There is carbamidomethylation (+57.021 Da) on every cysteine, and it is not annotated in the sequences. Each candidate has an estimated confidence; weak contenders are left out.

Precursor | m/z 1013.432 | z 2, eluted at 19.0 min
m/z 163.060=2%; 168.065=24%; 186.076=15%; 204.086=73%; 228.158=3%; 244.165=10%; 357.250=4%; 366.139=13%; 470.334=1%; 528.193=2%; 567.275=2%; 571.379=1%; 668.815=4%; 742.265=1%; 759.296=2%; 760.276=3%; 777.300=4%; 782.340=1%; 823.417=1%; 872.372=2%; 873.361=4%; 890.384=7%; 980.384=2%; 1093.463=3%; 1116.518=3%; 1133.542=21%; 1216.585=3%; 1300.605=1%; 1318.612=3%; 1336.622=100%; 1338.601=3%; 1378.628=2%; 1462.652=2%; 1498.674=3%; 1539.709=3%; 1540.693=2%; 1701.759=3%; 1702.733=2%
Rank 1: AGCN[Glycan:HexNAc2Hex3]CTILPK (confidence 0.90)
PTMs: an N-glycan of composition HexNAc2Hex3 on N4 | Elemental formula: C80H136N16O40S2 | Intensity explained: 89% | Source protein: Metalloproteinase inhibitor 2 (A0A3Q2H3B8) | Position in protein: 137-146 | Organism: Equus caballus
Identified fragments: {"y2": 244.165, "y3": 357.250, "y4": 470.334, "y5": 571.379, "b7": 777.300, "b8": 890.384, "b7-H2O": 759.296, "b7-NH3": 760.276, "b8-H2O": 872.372, "b8-NH3": 873.361, "ox HexNAc-2H2O": 168.065, "ox HexNAc-H2O": 186.076, "ox HexNAc": 204.086, "ox HexHexNAc": 366.139, "ox Hex2HexNAc": 528.193, "Y0++": 567.275, "Y1++": 668.815, "Y0": 1133.542, "Y1": 1336.622, "Y2": 1539.709, "Y3": 1701.759}

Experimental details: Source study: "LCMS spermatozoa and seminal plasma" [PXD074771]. Sample source (organism): Equus caballus. Paired proteomic comparison of seminal plasma and spermatozoa fractions obtained from the same ejaculates of adult stallions. The aim is to compare abundance-based functional specialization between the two semen compartments. The sample: material: seminal plasma. Protease: trypsin. Fragment spectra were generated by HCD and measured on Q Exactive HF.